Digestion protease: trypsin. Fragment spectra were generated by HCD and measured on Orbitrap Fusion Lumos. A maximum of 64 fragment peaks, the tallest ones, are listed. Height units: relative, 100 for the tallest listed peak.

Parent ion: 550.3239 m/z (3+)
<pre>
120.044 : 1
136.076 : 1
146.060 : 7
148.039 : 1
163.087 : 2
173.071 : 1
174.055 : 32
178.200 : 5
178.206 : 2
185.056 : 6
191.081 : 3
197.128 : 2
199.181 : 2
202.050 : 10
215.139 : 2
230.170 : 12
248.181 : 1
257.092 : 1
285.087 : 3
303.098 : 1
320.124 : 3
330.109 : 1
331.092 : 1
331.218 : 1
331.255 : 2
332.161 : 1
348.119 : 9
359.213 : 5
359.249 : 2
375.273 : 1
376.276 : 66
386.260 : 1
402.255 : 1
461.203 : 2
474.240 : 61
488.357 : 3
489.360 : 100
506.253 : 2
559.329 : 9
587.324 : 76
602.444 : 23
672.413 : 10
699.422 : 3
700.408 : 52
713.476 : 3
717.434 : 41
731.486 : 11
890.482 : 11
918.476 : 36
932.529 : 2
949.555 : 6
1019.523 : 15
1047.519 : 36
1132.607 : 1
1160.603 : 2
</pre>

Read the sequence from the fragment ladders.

A neutral mass of 1647.950 Da follows from the precursor at m/z 550.3239 with charge 3+.

y ions in order from the C-terminus, measured from water plus a proton (19.018):
y1 376.276: +357.258 = K(+229.16)
y2 489.360: +113.084 = L/I
y3 602.444: +113.084 = L/I
y4 731.486: +129.042 = E
y 949.555: +218.069 = a gap that could be A + M(+15.99), or M + S
From the last y ion up to MH+: 699.40 = an unread stretch

b ions: N-terminus first, starting mass one proton (1.007):
b1 359.213: +358.206 = E with the terminal +229.16
b2 474.240: +115.027 = D
b3 587.324: +113.084 = L/I
b4 700.408: +113.084 = L/I
b 918.476: +218.068 = a gap that could be A + M(+15.99), or M + S
b 1047.519: +129.043 = E
b 1160.603: +113.084 = L/I
Remainder from the last b ion to MH+ minus water: 470.34 = a gap that could be K(+229.16) + L/I

Reading, N- to C-terminus: [TMT6plex]-EDLL<gap 218.068>ELLK[TMT6plex] (unresolved stretches are given as masses). Each L may be isoleucine.

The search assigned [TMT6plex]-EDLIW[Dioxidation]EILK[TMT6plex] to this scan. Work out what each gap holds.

218.068 Da is W[Dioxidation], whose residues add up to 218.069.
The peptide's calculated mass is 1647.949 Da.

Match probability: 0.90
Matched peaks: 230.170 tag ion, 320.124 W[Dioxidation]E-CO internal, 330.109 W[Dioxidation]E-H2O internal, 331.218 a1, 332.161 IW[Dioxidation] internal, 348.119 W[Dioxidation]E internal, 359.213 b1, 359.249 y1-NH3, 376.276 y1, 461.203 IW[Dioxidation]E internal, 474.240 b2, 489.360 y2, 559.329 a3, 587.324 b3, 602.444 y3, 672.413 a4, 700.408 b4, 713.476 y4-H2O, 731.486 y4, 890.482 a5, 918.476 b5, 932.529 y5-NH3, 949.555 y5, 1019.523 a6, 1047.519 b6, 1132.607 a7, 1160.603 b7